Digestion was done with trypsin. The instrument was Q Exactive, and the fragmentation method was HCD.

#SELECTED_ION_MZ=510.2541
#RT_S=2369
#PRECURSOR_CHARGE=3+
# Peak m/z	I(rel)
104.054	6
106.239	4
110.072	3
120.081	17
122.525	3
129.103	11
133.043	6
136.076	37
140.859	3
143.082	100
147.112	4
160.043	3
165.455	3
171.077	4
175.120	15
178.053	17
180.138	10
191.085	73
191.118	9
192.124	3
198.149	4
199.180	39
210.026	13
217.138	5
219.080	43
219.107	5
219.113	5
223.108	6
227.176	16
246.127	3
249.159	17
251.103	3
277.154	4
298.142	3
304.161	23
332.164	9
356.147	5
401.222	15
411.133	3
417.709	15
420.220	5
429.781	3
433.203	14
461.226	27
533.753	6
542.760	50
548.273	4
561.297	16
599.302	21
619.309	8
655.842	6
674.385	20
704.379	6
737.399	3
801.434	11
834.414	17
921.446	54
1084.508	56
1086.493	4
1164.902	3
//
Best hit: SMIIYSC(+57.02)LKEER
Assignment confidence: 99%
Could also be: none
Modifications: carbamidomethylation on C7 | Chemical formula: C65H109N17O21S2 | Calculated monoisotopic mass: 1527.7425 Da | Precursor error: -1.3 ppm | Cleavages seen: 10 of 11 | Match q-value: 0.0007 | Taxon: Homo sapiens
Fragment assignments: immonium M at 104.054; immonium C(cam) at 133.043; immonium Y at 136.076; y1 at 175.120; a2 at 191.085; II-CO internal at 199.180; b2 at 219.080; YS-CO internal at 223.108; II internal at 227.176; IY-CO internal at 249.159; YS internal at 251.103; IY internal at 277.154; y2 at 304.161; b3 at 332.164; YSC(+57.02) internal at 411.133; y6 2+ at 417.709; y3 at 433.203; y7 2+ at 461.226; y8-H2O 2+ at 533.753; y8 2+ at 542.760; y4 at 561.297; y9 2+ at 599.302; y10 2+ at 655.842; y5 at 674.385; y6 at 834.414; y7 at 921.446; y8 at 1084.508